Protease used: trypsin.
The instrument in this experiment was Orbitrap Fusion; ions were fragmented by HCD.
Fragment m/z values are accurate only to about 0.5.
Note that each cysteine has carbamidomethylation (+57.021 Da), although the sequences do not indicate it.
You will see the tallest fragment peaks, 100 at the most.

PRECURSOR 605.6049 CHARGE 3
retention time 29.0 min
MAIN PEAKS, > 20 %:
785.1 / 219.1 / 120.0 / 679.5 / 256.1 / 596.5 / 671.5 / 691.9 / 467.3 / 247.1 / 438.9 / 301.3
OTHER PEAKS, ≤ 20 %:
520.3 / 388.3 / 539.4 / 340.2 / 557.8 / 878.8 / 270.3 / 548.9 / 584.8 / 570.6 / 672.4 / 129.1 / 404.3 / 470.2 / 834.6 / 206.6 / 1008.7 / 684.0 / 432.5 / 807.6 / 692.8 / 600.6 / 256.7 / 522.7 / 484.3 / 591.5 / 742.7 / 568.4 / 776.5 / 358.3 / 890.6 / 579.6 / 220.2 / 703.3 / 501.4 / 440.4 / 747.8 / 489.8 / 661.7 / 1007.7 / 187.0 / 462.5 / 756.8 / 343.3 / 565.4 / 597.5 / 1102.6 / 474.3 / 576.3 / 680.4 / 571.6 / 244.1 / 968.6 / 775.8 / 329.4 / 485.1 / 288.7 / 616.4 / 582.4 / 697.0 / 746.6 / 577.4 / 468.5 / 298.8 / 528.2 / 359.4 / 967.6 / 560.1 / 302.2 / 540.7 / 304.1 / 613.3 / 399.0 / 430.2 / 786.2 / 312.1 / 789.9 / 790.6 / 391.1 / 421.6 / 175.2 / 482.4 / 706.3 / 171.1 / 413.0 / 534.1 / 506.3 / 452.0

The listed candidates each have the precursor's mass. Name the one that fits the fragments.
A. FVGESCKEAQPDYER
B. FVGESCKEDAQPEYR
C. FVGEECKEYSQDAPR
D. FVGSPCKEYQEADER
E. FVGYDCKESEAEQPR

Candidate A. b and y ions that find a matching peak: 18 for A, 15 for B, 11 for C, 11 for D and 10 for E.

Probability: 99%
Annotated peaks:
  175.2 y1
  467.3 y3
  582.4 y4
  679.5 y5
  340.2 y5++
  807.6 y6
  1007.7 y8
  568.4 y9++
  691.9 y11++
  785.1 y13++
  834.6 y14++
  247.1 b2
  520.3 b5
  1008.7 b9
  219.1 a2
  120.0 F immonium
  468.5 y3 iso1